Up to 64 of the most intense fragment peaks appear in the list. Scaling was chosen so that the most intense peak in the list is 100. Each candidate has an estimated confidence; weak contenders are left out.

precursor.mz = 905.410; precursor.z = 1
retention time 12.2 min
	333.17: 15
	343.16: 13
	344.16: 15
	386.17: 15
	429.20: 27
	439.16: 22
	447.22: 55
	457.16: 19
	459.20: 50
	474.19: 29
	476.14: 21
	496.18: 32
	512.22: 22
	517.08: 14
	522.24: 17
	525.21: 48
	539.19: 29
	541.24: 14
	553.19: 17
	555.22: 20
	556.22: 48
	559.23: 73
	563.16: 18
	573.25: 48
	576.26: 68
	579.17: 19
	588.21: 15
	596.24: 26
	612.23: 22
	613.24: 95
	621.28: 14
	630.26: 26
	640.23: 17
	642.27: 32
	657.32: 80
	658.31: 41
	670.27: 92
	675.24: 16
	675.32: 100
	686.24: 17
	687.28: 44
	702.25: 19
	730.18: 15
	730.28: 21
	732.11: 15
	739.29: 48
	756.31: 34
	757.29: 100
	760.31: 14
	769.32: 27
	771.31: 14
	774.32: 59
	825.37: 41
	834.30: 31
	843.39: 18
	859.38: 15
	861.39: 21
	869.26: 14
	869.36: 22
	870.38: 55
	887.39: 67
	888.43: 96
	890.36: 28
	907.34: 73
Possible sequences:
1. TEVENGGSL (confidence 0.99)
Elemental formula: C36H60N10O17; Protein: Pyruvate kinase PKM (PKM, P14618); Position in protein: 195-203; Neutral mass: 904.403 Da
Ion assignments:
333.17 → y4
343.16 → internal-VEN
429.20 → y5-H2O
447.22 → y5
459.20 → b4
555.22 → b5-H2O
556.22 → b5-NH3
559.23 → y6-NH3
573.25 → b5
576.26 → y6
613.24 → b6-NH3
630.26 → b6
657.32 → y7-H2O
658.31 → y7-NH3
670.27 → b7-NH3
675.32 → y7
687.28 → b7
756.31 → b8-H2O
757.29 → b8-NH3
774.32 → b8
887.39 → precursor-H2O

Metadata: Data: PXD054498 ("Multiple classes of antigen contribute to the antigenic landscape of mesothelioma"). The sample derives from Homo sapiens. Data were acquired on peptides that had not been treated with a protease. Spectrometer: Bruker Daltonics timsTOF series.